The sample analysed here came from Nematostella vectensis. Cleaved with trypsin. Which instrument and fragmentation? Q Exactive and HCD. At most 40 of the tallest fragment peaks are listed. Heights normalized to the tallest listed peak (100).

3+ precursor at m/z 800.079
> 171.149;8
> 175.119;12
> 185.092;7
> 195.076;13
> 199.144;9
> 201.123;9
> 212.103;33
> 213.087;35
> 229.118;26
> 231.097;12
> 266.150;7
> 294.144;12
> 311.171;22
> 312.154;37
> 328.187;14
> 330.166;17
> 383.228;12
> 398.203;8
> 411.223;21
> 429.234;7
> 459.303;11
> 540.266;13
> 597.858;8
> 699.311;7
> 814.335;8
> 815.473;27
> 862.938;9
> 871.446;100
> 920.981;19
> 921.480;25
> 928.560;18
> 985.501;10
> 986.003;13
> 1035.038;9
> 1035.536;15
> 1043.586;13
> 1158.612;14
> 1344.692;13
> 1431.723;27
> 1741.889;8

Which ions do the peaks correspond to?
y1+ +R = 175.12; y4+ +GVK = 459.30; y8+ = 815.47; y9+ +I = 928.56; y10+ +D = 1043.59; y11+ +D = 1158.61; y12+ +W = 1344.69; y13+ +S = 1431.72; y16+ +PNV = 1741.89; y16++ = 871.45; y17++ +V = 920.98; y18++ +E = 985.50; y19++ +V = 1035.04; b2+ +ET = 231.10; b3+ +V = 330.17; b4+ +V = 429.23; y16-NH3++ = 862.94; b2-H2O+ = 213.09; b3-H2O+ = 312.15; b4-H2O+ = 411.22; b5-H2O+ = 540.27; int(VV-CO) = 171.15; int(VV) = 199.14; int(TV) = 201.12; int(PN) = 212.10; int(VE) = 229.12; int(VPN) = 311.17; int(VVE) = 328.19; int(PNVS) = 398.20; int(PNVSWD) = 699.31; y17++ iso1 = 921.48; y18++ iso1 = 986.00; y19++ iso1 = 1035.54

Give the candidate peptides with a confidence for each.
ETVVEVPNVSWDDIGGLEGVKR [firm, 99%]